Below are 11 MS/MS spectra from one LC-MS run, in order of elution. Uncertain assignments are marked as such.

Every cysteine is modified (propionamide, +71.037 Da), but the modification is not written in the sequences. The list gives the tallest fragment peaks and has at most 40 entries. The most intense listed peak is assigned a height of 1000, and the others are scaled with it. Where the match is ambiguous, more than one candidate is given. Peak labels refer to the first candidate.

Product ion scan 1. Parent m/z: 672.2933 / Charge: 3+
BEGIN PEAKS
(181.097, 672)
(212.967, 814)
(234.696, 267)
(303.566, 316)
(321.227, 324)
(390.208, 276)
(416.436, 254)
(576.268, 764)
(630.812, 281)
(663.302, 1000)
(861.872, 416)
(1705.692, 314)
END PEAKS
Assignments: 390.21 [y3]; 576.27 [y5]; 663.30 [y6]; 861.87 [y15++]; 1705.69 [y15-NH3]
Best match: YQDTEKEVDNESGESQR at M+1
How sure: 90%
Alternatives: none
Calculated monoisotopic mass: 2012.8559 Da
Taxon: Bos taurus
Precursor neutral mass: 2013.858 Da (M+1 peak)

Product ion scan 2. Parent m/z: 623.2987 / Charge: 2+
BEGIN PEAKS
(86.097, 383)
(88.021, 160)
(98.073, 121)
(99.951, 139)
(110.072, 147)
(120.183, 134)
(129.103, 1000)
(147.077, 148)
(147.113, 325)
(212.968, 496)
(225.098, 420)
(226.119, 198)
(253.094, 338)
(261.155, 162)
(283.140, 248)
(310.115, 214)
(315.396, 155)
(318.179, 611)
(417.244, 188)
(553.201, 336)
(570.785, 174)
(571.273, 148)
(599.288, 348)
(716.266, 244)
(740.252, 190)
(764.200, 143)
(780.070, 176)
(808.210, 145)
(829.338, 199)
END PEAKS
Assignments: 147.11 [y1]; 261.16 [y2]; 318.18 [y3]; 417.24 [y4]; 253.09 [b2]; 310.12 [b3]; 553.20 [b5]; 716.27 [b6]; 829.34 [b7]; 129.10 [y1-H2O]; 225.10 [a2]; 86.10 [imm. L/I]; 110.07 [imm. H]
Best match: [+27.9949]-SHGQDYLVGNK
How sure: 85%
Alternatives: none
Calculated monoisotopic mass: 1244.5786 Da
Taxon: Bos taurus
Precursor neutral mass: 1244.583 Da

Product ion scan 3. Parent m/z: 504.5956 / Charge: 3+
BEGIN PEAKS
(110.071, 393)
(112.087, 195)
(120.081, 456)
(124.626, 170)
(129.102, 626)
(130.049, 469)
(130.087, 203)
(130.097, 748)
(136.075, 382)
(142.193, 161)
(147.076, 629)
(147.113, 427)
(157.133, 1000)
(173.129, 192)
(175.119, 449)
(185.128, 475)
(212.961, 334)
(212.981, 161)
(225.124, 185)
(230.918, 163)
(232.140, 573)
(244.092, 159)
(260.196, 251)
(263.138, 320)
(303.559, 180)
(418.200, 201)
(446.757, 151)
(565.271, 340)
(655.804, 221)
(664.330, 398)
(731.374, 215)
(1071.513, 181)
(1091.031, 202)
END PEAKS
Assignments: 175.12 [y1]; 232.14 [y2]; 418.20 [y4]; 565.27 [y5]; 1071.51 [y9]; 664.33 [y12++]; 185.13 [b2]; 655.80 [y12-NH3++]; 157.13 [a2]; 244.09 [int. AN[+0.9840]G]; 110.07 [imm. H]; 112.09 [imm. R-NH3]; 120.08 [imm. F]
Best match: ALAANHQQLFAN[+0.9840]GR
How sure: 80%
Alternatives: none
Precursor neutral mass: 1510.765 Da

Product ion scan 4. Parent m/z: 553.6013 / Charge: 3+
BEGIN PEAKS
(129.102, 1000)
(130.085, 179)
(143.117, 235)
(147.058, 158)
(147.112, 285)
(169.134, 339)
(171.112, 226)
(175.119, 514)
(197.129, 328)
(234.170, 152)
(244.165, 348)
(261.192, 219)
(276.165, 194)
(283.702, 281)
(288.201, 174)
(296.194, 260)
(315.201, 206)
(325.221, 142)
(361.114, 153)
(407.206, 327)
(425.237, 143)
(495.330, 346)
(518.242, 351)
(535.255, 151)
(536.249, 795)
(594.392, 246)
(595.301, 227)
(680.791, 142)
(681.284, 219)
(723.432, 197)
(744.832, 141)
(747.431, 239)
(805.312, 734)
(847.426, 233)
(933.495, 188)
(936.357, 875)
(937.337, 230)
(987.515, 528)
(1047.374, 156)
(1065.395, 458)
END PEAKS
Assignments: 175.12 [y1]; 276.17 [y2]; 407.21 [y3]; 536.25 [y4]; 805.31 [y7]; 936.36 [y8]; 1065.40 [y9]; 680.79 [y12++]; 744.83 [y13++]; 171.11 [b2]; 495.33 [b5]; 594.39 [b6]; 723.43 [b7]; 518.24 [y4-H2O]; 1047.37 [y9-H2O]; 933.50 [b9-H2O]; 143.12 [a2]; 169.13 [int. PV-CO]; 197.13 [int. PV]; 296.19 [int. PVV]; 325.22 [int. KPV]; 425.24 [int. PVVE]
Best match: VAKPVVEMD[-18.0106]GDEMTR
How sure: 40%
Alternatives: VAKPVVEMDGD[-18.0106]EMTR (confidence 40%)
Taxon: Bos taurus
Precursor neutral mass: 1657.782 Da

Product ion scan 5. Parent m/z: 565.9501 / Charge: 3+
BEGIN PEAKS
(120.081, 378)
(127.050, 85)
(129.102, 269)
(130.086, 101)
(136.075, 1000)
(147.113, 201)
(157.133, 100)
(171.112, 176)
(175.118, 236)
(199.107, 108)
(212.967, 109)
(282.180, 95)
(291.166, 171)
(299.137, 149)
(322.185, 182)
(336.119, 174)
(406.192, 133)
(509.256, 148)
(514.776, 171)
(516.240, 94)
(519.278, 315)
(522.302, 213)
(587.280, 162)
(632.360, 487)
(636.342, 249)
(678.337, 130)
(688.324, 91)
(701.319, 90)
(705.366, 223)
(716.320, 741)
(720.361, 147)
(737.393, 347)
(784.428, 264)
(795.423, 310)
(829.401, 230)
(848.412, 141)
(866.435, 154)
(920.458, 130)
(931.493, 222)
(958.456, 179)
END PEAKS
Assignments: 175.12 [y1]; 322.19 [y2]; 522.30 [y4]; 636.34 [y5]; 737.39 [y6]; 866.44 [y7]; 516.24 [b4]; 587.28 [b5]; 716.32 [b6]; 829.40 [b7]; 958.46 [b8]; 720.36 [y6-NH3]; 688.32 [a6]; 120.08 [imm. F]
Best match: TREEAELETNSIFR at M+1
How sure: 99%
Alternatives: none
Calculated monoisotopic mass: 1693.8271 Da
Taxon: Bos taurus
Precursor neutral mass: 1694.828 Da (M+1 peak)

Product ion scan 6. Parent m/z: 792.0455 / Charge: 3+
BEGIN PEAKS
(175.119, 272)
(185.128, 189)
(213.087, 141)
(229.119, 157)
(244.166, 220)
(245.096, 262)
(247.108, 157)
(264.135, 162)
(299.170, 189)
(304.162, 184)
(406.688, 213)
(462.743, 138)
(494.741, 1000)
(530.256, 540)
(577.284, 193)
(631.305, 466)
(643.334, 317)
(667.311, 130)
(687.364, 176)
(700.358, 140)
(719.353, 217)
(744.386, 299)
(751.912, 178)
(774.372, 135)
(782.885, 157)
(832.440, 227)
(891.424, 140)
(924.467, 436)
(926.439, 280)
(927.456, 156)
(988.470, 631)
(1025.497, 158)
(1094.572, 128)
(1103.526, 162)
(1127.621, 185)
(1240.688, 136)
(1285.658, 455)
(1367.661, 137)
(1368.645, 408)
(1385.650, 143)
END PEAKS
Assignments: 175.12 [y1]; 304.16 [y2]; 530.26 [y4]; 631.31 [y5]; 744.39 [y6]; 891.42 [y7]; 988.47 [y8]; 494.74 [y8++]; 462.74 [y8-CH4SO++]; 926.44 [b9-H2O]; 1025.50 [b10-H2O]; 1368.65 [b13-H2O]; 213.09 [int. DP]; 229.12 [int. VE]; 245.10 [int. PM[+15.9949]]
Best match: Q[+0.9840]YGSISHGIVEVDPM[+15.9949]LTPEER
How sure: 55%
Alternatives: QYGSISHGIVEVDPM[+15.9949]LTPEER at M+1 (confidence 30%)
Taxon: Bos taurus
Precursor neutral mass: 2373.115 Da

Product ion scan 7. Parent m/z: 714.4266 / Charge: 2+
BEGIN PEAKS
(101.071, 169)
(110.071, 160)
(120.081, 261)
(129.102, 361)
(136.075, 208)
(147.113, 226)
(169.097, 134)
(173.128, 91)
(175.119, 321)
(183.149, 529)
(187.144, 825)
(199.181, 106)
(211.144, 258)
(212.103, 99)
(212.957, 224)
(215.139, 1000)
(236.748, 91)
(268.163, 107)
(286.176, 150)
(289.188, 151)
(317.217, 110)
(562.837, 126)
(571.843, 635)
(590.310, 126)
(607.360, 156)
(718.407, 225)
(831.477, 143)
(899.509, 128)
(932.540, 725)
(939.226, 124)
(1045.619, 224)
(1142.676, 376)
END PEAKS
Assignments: 147.11 [y1]; 289.19 [y3]; 718.41 [y7]; 932.54 [y9]; 1045.62 [y10]; 1142.68 [y11]; 571.84 [y11++]; 607.36 [y12++]; 215.14 [b2]; 286.18 [b3]; 129.10 [y1-H2O]; 562.84 [y11-H2O++]; 268.16 [b3-H2O]; 187.14 [a2]; 169.10 [int. AP]; 183.15 [int. PI-CO]; 211.14 [int. PI]
Best match: TLAPITLNTITAAK
How sure: 99%
Alternatives: none
Calculated monoisotopic mass: 1426.8395 Da
Taxon: Bos taurus
Precursor neutral mass: 1426.839 Da

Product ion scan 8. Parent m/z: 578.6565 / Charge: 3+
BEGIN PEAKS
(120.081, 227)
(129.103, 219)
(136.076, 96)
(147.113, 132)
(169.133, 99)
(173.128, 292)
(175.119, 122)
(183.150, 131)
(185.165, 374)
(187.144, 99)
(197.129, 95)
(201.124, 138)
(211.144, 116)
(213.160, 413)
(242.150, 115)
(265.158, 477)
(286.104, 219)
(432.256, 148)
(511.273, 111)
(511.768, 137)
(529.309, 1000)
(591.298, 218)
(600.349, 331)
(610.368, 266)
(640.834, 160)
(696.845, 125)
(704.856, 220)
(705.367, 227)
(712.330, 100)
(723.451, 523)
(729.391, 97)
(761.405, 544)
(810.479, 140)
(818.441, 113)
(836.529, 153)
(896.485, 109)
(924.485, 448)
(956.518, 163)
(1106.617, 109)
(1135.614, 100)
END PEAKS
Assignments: 175.12 [y1]; 432.26 [y4]; 529.31 [y5]; 265.16 [y5++]; 600.35 [y6]; 810.48 [y8]; 591.30 [y11++]; 640.83 [y12++]; 704.86 [y13++]; 761.41 [y14++]; 213.16 [b2]; 924.49 [b8]; 185.17 [a2]; 896.49 [a8]; 173.13 [int. TV-CO]; 183.15 [int. PL-CO]; 201.12 [int. TV]; 211.14 [int. PL]; 242.15 [int. IQ]; 136.08 [imm. Y]
Best match: VLIQVGYEPLAPTVGR + a sodium ion in place of a proton (+21.982 Da) (site open)
How sure: 90%
Alternatives: none
Taxon: Bos taurus
Precursor neutral mass: 1732.948 Da

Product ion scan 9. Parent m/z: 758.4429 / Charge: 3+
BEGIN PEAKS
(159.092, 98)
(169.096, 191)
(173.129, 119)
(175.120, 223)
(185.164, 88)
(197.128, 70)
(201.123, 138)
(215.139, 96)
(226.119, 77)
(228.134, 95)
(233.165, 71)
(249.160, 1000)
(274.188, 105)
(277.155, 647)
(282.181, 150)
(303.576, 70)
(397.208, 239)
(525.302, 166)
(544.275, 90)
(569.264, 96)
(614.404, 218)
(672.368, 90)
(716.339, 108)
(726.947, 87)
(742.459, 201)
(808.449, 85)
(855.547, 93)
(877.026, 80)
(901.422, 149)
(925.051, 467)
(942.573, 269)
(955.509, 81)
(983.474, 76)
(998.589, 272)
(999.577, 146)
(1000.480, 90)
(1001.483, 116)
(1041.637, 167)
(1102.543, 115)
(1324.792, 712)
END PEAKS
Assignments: 175.12 [y1]; 274.19 [y2]; 614.40 [y5]; 742.46 [y6]; 855.55 [y7]; 942.57 [y8]; 1041.64 [y9]; 1324.79 [y12]; 726.95 [y13++]; 925.05 [y17++]; 998.59 [y18++]; 277.16 [b2]; 249.16 [a2]; 169.10 [int. PA]; 173.13 [int. SL-CO]; 201.12 [int. SL]; 228.13 [int. NL]; 282.18 [int. PAL]; 397.21 [int. PALD]; 525.30 [int. PALDK]
Best match: YIFPALDKPSVVSLQNLIVR at M+1
How sure: 99%
Alternatives: none
Calculated monoisotopic mass: 2271.2991 Da
Taxon: Bos taurus
Precursor neutral mass: 2272.307 Da (M+1 peak)

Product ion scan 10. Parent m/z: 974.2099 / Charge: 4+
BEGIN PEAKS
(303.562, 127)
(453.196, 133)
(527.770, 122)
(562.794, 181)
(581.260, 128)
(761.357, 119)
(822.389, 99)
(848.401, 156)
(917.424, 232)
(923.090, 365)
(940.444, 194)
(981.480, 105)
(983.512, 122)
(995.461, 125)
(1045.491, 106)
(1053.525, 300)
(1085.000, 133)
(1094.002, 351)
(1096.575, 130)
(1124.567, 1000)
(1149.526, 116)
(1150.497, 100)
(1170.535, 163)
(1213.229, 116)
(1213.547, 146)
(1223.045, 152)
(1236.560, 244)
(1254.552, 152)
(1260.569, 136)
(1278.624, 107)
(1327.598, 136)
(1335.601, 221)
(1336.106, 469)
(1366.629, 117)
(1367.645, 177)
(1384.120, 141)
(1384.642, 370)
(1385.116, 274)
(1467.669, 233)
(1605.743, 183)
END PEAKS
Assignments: 761.36 [y5]; 848.40 [y6]; 995.46 [y7]; 1366.63 [y10]; 1467.67 [y11]; 1045.49 [y16++]; 1094.00 [y17++]; 1335.60 [y21++]; 1384.12 [y22++]; 923.09 [y22+++]; 1053.53 [b10]; 1124.57 [b11]; 562.79 [b11++]; 1085.00 [y17-H2O++]; 1149.53 [y18-NH3++]; 1213.55 [y19-H2O++]; 1096.58 [a11]; 453.20 [int. PPEE]; 1336.11 [y21++ iso1]
Best match: LAAQEGRPTEAPPEEQPEENLHTLEEFSYEFFR at M+3
How sure: 85%
Alternatives: none
Calculated monoisotopic mass: 3889.8071 Da
Taxon: Bos taurus
Precursor neutral mass: 3892.810 Da (M+3 peak)

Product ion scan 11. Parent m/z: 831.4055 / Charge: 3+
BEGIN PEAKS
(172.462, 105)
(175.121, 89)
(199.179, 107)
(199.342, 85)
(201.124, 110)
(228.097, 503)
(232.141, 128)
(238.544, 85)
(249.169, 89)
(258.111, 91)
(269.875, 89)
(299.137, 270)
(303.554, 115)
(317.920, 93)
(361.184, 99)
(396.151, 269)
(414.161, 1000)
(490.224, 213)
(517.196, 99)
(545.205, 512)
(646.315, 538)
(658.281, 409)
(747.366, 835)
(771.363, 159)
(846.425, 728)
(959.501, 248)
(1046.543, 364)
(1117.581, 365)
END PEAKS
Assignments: 175.12 [y1]; 232.14 [y2]; 361.18 [y3]; 490.22 [y4]; 646.32 [y6]; 747.37 [y7]; 846.43 [y8]; 959.50 [y9]; 1046.54 [y10]; 1117.58 [y11]; 228.10 [b2]; 299.14 [b3]; 414.16 [b4]; 545.21 [b5]; 658.28 [b6]; 771.36 [b7]; 396.15 [b4-H2O]; 201.12 [int. SI]
Best match: [+27.9949]-QAADMILLDDNFASIVTGVEEGR
How sure: 90%
Alternatives: none
Calculated monoisotopic mass: 2491.1901 Da
Precursor neutral mass: 2491.195 Da

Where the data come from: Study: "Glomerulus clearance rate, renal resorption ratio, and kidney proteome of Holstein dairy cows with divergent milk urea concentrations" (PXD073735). The sample material stems from Bos taurus. Sample conditions: strain: German Holstein; material: kidney cortex and medulla; medium: total mixed ration, 15% crude protein. Proteolysis: trypsin. The peptides were measured on Q Exactive HF.